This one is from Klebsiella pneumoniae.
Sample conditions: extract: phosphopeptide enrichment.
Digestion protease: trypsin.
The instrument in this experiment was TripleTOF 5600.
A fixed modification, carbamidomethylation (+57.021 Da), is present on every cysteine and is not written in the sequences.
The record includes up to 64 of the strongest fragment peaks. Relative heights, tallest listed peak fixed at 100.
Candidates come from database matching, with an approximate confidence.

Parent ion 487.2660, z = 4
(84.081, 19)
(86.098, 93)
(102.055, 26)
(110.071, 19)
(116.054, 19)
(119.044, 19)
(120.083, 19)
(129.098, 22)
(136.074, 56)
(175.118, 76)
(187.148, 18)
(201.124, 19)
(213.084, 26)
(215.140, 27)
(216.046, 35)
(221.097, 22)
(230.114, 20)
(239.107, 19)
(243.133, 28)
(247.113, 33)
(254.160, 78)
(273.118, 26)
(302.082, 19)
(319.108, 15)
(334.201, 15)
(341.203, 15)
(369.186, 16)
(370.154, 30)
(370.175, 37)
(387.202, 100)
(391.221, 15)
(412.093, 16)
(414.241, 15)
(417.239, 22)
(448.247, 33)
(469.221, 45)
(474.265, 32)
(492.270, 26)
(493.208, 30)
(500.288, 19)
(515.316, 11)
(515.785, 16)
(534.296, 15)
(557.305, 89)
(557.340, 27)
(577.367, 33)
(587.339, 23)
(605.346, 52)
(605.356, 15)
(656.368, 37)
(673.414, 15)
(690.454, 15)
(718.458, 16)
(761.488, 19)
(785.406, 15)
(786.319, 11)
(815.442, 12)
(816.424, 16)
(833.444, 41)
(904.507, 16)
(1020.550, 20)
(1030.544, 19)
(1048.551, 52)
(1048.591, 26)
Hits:
1. RPHTLIDASGLEVGLPDR, almost certain, 99%
Modified residues: none
Theoretical neutral mass: 1945.0381 Da
Stretches of unproven order: R1-P2, I6-D7, S9-G10, P16-D17
Marked peaks: 175.12 is y1, 387.20 is y3, 500.29 is y4, 557.31 is y5, 656.37 is y6, 785.41 is y7, 254.16 is b2, 391.22 is b3, 492.27 is b4, 605.36 is b5, 417.24 is b7++, 904.51 is b8, 1048.55 is b10, 273.12 is y2-NH3, 369.19 is y3-H2O, 370.18 is y3-NH3, 474.27 is b4-H2O, 587.34 is b5-H2O, 815.44 is b7-H2O, 816.42 is b7-NH3, 1030.54 is b10-H2O, 515.79 is b10-H2O++, 215.14 is int(TL), 243.13 is int(LE), 86.10 is immonium L/I, 102.06 is immonium E, 110.07 is immonium H